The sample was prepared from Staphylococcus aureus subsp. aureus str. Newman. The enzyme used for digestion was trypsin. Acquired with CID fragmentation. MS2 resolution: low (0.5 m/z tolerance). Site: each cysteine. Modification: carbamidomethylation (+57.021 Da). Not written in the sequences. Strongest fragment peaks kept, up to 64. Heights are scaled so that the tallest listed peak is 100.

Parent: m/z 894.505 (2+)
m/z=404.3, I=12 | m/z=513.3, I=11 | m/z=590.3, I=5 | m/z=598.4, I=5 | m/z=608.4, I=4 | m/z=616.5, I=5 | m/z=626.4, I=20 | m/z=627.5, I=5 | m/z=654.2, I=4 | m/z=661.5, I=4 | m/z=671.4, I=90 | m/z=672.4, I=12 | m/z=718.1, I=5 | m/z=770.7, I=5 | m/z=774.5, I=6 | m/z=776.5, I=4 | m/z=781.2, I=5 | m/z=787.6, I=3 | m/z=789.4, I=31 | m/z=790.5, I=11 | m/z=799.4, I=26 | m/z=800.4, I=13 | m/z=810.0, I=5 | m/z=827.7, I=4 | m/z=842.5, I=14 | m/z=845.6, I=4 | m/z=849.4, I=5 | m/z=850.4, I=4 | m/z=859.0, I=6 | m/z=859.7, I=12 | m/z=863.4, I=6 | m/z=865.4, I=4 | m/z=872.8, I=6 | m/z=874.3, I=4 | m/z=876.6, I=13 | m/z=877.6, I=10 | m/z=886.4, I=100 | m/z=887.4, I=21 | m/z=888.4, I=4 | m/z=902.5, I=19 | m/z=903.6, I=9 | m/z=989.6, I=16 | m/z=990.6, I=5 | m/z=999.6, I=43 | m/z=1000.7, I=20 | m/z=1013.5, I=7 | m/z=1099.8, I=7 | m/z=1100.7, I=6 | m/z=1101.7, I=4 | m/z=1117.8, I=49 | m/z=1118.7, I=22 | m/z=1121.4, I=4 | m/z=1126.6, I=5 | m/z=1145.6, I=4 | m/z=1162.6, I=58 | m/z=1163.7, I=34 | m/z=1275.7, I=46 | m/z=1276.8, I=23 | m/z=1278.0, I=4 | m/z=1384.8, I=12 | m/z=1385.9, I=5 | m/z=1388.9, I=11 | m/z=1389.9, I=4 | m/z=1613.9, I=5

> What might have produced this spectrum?
KAAEILYISQPAVTQR
Est. probability: 0.99

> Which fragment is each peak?
404.3 y(3), 671.4 y(6), 799.4 y(7), 886.4 y(8), 999.6 y(9), 1162.6 y(10), 1275.7 y(11), 1388.9 y(12), 513.3 b(5), 626.4 b(6), 789.4 b(7), 902.5 b(8), 989.6 b(9), 1117.8 b(10), 1384.8 b(13), 1613.9 b(15), 1145.6 y(10)-NH3, 608.4 b(6)-H2O, 1099.8 b(10)-H2O, 598.4 a(6), 627.5 b(6) isotope, 672.4 y(6) isotope, 790.5 b(7) isotope, 800.4 y(7) isotope, 887.4 y(8) isotope, 903.6 b(8) isotope, 990.6 b(9) isotope, 1000.7 y(9) isotope, 1118.7 b(10) isotope, 1163.7 y(10) isotope, 1276.8 y(11) isotope, 1385.9 b(13) isotope, 1389.9 y(12) isotope